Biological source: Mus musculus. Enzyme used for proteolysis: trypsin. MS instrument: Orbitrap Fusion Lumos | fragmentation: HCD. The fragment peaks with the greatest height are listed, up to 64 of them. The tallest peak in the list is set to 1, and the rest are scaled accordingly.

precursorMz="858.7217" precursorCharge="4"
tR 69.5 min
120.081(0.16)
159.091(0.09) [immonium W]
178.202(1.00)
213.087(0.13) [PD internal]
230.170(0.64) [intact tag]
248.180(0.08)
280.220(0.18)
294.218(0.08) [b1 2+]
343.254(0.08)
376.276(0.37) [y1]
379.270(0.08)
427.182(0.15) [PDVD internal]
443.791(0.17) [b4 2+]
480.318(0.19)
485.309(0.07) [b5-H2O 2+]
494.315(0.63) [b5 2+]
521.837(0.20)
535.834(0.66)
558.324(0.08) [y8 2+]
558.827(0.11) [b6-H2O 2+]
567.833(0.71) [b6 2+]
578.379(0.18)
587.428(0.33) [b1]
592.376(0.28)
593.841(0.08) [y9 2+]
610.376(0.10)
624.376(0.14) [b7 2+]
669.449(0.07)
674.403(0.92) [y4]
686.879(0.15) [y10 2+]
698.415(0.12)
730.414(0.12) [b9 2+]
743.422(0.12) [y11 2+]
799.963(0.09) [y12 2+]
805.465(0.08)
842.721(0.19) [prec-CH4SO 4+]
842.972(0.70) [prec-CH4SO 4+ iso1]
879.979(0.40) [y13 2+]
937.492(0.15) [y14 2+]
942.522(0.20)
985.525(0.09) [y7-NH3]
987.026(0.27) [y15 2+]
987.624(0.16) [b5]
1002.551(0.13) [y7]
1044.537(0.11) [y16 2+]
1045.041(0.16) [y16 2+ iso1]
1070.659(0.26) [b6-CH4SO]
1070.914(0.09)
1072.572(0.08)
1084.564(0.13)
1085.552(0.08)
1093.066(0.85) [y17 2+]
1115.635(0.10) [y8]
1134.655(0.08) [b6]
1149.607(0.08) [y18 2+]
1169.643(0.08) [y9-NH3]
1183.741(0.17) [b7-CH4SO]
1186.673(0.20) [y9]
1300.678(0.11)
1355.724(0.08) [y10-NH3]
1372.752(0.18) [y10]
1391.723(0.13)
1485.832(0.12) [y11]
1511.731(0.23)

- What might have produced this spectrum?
  [TMT6plex]-K[TMT6plex]PTTTM[Oxidation]IPDVDC[Carbamidomethyl]LLWAIGRDPNSK[TMT6plex]
Match probability: 99%

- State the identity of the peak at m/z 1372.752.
  m/z 1372.752 is identified as y10, representing the last 10 residues (WAIGRDPNSK), charge 1+.

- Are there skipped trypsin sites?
  missed=1; after R19.

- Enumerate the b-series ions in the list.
  b1, b4, b5, b6, b7 and b9.